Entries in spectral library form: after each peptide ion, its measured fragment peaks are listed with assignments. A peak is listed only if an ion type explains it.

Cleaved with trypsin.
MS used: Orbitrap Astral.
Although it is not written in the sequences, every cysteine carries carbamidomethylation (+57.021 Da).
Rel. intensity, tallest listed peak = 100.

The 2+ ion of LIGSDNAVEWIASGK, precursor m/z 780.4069
* 147.11 = 11% "y1"
* 199.18 = 100% "a2"
* 227.17 = 16% "b2"
* 291.17 = 18% "y3"
* 362.20 = 18% "y4"
* 475.29 = 11% "y5"
* 661.37 = 11% "y6"
* 790.41 = 30% "y7"
* 889.48 = 13% "y8"
* 960.51 = 12% "y9"
* 1333.64 = 65% "y13"
Estimated probability: 0.99

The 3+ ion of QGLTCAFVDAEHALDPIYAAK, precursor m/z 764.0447
* 110.07 = 54% "Imm-H"
* 120.08 = 20% "Imm-F"
* 129.10 = 30% "y1-H2O"
* 130.09 = 18% "y1-NH3"
* 133.04 = 10% "Imm-C(cam)"
* 136.08 = 53% "Imm-Y"
* 147.11 = 42% "y1"
* 158.09 = 13% "a2"
* 168.08 = 18% "b2-H2O"
* 169.06 = 17% "b2-NH3"
* 186.09 = 48% "b2"
* 187.14 = 15% "int LT-CO"
* 200.14 = 9% "y2-H2O"
* 204.08 = 8% "int CA-CO"
* 209.10 = 9% "int HA"
* 211.14 = 11% "int PI"
* 215.14 = 12% "int LT"
* 218.15 = 44% "y2"
* 232.07 = 15% "int CA"
* 235.11 = 7% "int YA"
* 262.09 = 11% "int TC"
* 281.16 = 10% "b3-H2O"
* 282.14 = 38% "b3-NH3"
* 289.19 = 36% "y3"
* 299.17 = 47% "b3"
* 333.12 = 13% "int TCA"
* 374.21 = 8% "int PIY"
* 379.14 = 12% "int CAF"
* 382.21 = 23% "b4-H2O"
* 383.19 = 50% "b4-NH3"
* 400.22 = 11% "b4"
* 437.21 = 11% "int HALD"
* 445.24 = 12% "int PIYA"
* 452.25 = 47% "y4"
* 549.80 = 31% "y10²⁺"
* 614.26 = 8% "b6-NH3"
* 649.84 = 15% "y12²⁺"
* 656.29 = 15% "b12-H2O²⁺"
* 662.39 = 100% "y6"
* 691.81 = 15% "b13-H2O²⁺"
* 707.35 = 18% "y13²⁺"
* 707.86 = 27% "y13²⁺ iso1"
* 748.35 = 8% "b14-H2O²⁺"
* 756.89 = 15% "y14²⁺"
* 758.04 = 24% "precursor-H2O³⁺"
* 758.37 = 48% "precursor-NH3³⁺"
* 777.41 = 19% "y7"
* 805.87 = 31% "b15-H2O²⁺"
* 830.42 = 39% "y15²⁺"
* 865.94 = 35% "y16²⁺"
* 866.44 = 46% "y16²⁺ iso1"
* 890.50 = 35% "y8"
* 910.94 = 9% "b17-H2O²⁺"
* 945.95 = 20% "y17²⁺"
* 961.53 = 39% "y9"
* 974.44 = 8% "b9-H2O"
* 996.48 = 27% "y18²⁺"
* 1098.59 = 21% "y10"
* 1174.52 = 16% "b11-H2O"
* 1298.67 = 14% "y12"
* 1413.70 = 15% "y13"
Estimated probability: 0.99